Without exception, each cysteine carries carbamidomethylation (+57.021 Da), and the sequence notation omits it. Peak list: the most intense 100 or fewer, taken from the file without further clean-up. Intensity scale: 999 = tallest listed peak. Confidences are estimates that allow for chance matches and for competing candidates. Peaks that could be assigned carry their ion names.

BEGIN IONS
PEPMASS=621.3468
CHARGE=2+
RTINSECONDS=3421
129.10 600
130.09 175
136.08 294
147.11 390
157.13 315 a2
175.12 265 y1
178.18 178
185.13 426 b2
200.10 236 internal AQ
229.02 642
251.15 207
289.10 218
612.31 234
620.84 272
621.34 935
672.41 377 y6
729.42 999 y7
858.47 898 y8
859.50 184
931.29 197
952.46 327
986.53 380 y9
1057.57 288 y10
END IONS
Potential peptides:
* LAAQEGPLSLSR	secure, 99%
Calculated mass: 1240.6776 Da
Precursor mass error: +1.2 ppm
Matched intensity: 46%
Cleavages seen: 6 of 11
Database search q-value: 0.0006
Protein: Adenomatous polyposis coli protein 2 (APC2, O95996)
Position in protein: 1058-1069
Observed mass: 1240.679 Da
Residues whose order the peaks leave open: L1-A2, P7-S11

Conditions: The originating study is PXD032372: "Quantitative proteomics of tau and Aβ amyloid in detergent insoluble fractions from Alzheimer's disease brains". Source organism: Homo sapiens. Recorded for this sample: material: frontal cortex; clinical group: Alzheimer's disease. Protein digestion was performed with trypsin. Mass spectrometer: Orbitrap Eclipse. Fragmentation method: HCD.